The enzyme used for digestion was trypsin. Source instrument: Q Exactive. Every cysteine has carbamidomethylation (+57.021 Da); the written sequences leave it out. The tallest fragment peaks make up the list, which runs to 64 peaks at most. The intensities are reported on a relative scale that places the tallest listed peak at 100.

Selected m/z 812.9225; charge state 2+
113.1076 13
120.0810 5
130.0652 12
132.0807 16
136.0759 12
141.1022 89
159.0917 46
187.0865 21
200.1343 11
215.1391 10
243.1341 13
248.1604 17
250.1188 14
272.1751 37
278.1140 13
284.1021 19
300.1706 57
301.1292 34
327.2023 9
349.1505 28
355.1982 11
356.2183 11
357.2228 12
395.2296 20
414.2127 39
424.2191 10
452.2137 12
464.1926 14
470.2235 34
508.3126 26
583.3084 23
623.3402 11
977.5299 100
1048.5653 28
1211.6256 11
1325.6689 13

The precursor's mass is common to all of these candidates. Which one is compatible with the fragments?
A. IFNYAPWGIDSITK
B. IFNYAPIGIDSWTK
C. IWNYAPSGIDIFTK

Pick C, IWNYAPSGIDIFTK.

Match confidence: 0.99
Annotation: 120.0810 [Imm-F]; 136.0759 [Imm-Y]; 159.0917 [Imm-W]; 248.1604 [y2]; 250.1188 [internal-NY-28]; 272.1751 [a2]; 278.1140 [internal-NY]; 300.1706 [b2]; 301.1292 [internal-WN]; 349.1505 [internal-NYA]; 355.1982 [internal-PSGI]; 395.2296 [y3]; 414.2127 [b3]; 464.1926 [internal-WNY]; 470.2235 [internal-PSGID]; 508.3126 [y4]; 583.3084 [internal-PSGIDI]; 623.3402 [y5]; 977.5299 [y9]; 1048.5653 [y10]; 1211.6256 [y11]; 1325.6689 [y12]